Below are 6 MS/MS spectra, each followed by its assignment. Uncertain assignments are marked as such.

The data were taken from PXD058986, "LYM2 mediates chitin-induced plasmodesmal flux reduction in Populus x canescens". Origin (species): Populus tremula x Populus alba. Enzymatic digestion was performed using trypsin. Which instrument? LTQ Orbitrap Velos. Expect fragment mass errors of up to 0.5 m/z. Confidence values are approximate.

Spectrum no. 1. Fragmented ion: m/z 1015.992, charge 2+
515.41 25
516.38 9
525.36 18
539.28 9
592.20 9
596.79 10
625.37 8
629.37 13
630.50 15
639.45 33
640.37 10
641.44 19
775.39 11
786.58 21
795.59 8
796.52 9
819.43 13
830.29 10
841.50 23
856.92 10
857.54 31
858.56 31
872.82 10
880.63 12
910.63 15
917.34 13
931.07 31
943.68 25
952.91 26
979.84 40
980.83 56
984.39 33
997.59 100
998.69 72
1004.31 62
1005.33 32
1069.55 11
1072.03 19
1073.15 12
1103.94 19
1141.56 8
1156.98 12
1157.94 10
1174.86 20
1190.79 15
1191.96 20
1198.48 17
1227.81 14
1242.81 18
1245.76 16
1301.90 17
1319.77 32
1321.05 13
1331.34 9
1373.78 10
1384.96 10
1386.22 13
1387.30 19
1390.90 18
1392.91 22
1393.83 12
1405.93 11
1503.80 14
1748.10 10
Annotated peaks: 525.36 y4, 639.45 y5, 786.58 y6, 857.54 y7, 1004.31 y8, 1190.79 y10, 1319.77 y11, 1390.90 y12, 1503.80 y13, 1748.10 y15, 931.07 y16^2, 641.44 b6, 841.50 b8, 1174.86 b11, 1245.76 b12, 1392.91 b13, 1373.78 y12-NH3, 910.63 b9-H2O, 1227.81 b12-H2O, 640.37 y5 M+1, 1005.33 y8 M+1, 1393.83 b13 M+1
Match: VAIDEIAESVM[Oxidation]AFNTNYK
How sure: 99%
Protein: mitochondrial processing peptidase (D5086_0000105030, A0A4U5QCS7)

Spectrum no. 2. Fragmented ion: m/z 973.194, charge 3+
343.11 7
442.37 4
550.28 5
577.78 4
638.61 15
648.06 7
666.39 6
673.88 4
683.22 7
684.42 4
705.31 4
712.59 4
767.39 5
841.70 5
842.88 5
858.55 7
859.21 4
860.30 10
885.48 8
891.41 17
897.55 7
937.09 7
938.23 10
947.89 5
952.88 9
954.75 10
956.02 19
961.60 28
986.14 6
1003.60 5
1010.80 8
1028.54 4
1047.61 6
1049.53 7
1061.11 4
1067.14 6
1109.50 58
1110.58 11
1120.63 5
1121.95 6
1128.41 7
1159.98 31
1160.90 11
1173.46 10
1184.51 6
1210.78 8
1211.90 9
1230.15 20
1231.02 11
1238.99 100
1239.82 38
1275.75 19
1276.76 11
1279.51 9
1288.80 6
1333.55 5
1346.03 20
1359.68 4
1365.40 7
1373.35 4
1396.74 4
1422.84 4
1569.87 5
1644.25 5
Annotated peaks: 1275.75 y12, 638.61 y12^2, 1422.84 y13, 860.30 y16^2, 1109.50 y21^2, 1159.98 y22^2, 1238.99 y24^2, 343.11 b3, 442.37 b4, 891.41 y26-H2O^3, 1230.15 y24-NH3^2 or y24-H2O^2, 1276.76 y12 M+1
Match: VENVGTTPASEILLAFPPSQADHLALVK
How sure: 90%

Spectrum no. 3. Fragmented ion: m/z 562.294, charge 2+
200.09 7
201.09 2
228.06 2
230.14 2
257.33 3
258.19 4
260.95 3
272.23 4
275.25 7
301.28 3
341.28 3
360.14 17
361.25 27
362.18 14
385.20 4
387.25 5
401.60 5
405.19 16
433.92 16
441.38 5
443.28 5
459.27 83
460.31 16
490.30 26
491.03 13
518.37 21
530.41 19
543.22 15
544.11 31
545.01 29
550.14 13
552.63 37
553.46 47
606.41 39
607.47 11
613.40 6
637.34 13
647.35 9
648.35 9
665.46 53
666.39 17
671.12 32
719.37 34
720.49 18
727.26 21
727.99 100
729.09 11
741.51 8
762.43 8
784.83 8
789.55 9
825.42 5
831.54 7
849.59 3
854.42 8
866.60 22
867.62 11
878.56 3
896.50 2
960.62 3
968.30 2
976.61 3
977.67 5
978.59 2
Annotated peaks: 275.25 y2, 459.27 y4, 606.41 y5, 719.37 y6, 866.60 y7, 433.92 y7^2, 405.19 b4, 518.37 b5, 665.46 b6, 762.43 b7, 977.67 b9, 257.33 y2-H2O, 441.38 y4-H2O, 387.25 b4-H2O, 647.35 b6-H2O, 831.54 b8-H2O, 960.62 b9-NH3, 230.14 a3, 637.34 a6, 490.30 y8^2 or a5, 553.46 parent-H2O^2, 460.31 y4 M+1, 607.47 y5 M+1, 666.39 b6 M+1, 720.49 y6 M+1, 867.62 y7 M+1, 978.59 b9 M+1
Match: SGIM[Oxidation]LFPSQK
How sure: 99%

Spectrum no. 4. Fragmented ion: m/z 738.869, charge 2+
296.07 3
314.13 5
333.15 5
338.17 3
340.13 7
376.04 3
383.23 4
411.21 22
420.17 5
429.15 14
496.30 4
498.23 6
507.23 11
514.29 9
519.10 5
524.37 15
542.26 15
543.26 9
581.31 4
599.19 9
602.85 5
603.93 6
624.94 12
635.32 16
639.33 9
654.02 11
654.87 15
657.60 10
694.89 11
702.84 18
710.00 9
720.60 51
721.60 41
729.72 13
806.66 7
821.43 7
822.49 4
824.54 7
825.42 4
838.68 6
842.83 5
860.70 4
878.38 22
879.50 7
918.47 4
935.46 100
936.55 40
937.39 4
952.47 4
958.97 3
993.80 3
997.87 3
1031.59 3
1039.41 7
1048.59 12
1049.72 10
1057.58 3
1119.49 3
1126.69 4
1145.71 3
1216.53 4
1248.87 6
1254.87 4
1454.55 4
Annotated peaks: 333.15 y3, 420.17 y4, 507.23 y5, 635.32 y6, 821.43 y8, 878.38 y9, 935.46 y10, 1048.59 y11, 1119.49 y12, 624.94 y13^2, 429.15 b4, 542.26 b5, 599.19 b6, 1057.58 b11, 918.47 y10-NH3, 1031.59 y11-NH3, 340.13 b3-H2O, 411.21 b4-H2O, 524.37 b5-H2O, 581.31 b6-H2O, 824.54 b9-H2O, 952.47 b10-H2O, 1039.41 b11-H2O, 514.29 a5, 729.72 parent-H2O^2, 822.49 y8 M+1, 879.50 y9 M+1, 936.55 y10 M+1, 1049.72 y11 M+1
Match: EVEAIGGSVQSSASR
How sure: 99%

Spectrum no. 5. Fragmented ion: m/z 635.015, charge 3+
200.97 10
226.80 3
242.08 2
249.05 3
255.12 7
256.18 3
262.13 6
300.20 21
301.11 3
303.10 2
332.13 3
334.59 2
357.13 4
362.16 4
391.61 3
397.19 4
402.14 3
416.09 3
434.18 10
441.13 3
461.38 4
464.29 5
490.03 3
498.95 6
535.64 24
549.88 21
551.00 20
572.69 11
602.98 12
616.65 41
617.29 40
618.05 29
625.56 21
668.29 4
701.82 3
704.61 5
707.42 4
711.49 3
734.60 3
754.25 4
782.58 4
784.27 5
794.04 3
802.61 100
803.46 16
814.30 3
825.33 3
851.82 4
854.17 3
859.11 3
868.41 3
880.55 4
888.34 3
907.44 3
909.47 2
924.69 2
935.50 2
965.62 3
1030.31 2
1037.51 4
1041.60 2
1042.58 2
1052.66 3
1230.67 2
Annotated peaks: -
Match: not identified

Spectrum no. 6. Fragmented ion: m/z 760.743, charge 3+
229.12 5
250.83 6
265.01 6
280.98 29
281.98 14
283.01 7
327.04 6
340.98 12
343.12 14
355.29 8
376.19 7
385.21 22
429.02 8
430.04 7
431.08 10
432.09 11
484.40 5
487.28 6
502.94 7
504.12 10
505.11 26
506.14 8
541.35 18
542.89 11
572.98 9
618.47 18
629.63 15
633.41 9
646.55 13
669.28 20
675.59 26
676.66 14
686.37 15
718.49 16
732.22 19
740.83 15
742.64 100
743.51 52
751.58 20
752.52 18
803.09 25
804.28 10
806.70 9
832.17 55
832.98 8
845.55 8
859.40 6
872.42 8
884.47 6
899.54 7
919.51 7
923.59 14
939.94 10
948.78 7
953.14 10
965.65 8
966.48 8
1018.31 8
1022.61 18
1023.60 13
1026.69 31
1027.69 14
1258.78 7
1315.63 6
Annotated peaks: -
Match: unidentified